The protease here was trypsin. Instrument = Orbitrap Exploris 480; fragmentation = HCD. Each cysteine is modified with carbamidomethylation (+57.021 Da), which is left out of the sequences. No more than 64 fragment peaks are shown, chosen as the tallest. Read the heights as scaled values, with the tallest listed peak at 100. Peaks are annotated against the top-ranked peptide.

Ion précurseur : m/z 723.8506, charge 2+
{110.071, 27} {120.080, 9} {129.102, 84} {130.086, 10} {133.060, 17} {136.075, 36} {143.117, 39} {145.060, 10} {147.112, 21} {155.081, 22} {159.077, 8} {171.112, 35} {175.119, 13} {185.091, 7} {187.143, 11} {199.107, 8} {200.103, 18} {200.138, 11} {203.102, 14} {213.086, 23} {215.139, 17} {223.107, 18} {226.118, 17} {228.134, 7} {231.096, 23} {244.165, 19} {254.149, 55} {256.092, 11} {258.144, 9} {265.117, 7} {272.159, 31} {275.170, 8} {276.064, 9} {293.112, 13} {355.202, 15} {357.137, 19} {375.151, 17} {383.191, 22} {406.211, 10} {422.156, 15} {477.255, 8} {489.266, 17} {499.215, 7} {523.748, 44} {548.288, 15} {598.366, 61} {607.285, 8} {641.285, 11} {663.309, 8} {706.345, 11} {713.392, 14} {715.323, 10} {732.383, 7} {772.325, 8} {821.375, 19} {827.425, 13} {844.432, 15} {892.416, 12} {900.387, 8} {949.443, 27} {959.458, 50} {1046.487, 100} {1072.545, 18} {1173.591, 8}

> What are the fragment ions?
129.102 y1-H2O | 598.366 y5 | 959.458 y8 | 147.112 y1 | 244.165 y2 | 357.137 b4-H2O | 1072.545 y9 | 375.151 b4 | 844.432 y7 | 713.392 y6 | 256.092 b3-H2O | 145.060 b2 | 130.086 y1-NH3 | 1173.591 y10

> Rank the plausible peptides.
{"GSETIDMDPTRPK": "99%"}

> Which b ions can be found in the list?
b2 and b4.

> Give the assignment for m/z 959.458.
m/z 959.458 is assigned as y8, that is, the last 8 residues (DMDPTRPK), charge 1+.